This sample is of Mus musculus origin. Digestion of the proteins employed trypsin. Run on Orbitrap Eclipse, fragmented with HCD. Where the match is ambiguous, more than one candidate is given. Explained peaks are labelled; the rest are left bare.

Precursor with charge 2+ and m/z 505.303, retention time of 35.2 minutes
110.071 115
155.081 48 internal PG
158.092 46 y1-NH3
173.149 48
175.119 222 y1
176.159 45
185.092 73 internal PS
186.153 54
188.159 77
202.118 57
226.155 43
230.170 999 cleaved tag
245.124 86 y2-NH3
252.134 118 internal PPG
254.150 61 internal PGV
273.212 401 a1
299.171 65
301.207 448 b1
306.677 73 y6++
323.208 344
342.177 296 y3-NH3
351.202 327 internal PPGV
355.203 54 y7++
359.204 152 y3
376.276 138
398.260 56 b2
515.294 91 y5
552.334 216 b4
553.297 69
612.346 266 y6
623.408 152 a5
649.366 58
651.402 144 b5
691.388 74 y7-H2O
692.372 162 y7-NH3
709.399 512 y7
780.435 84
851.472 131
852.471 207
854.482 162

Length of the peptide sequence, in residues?
8 residues long.

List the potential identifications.
  (tmt)-APPGVPSR - 0.99

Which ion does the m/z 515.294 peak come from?
That peak, m/z 515.294, is y5: the last 5 residues (GVPSR), charge 1+.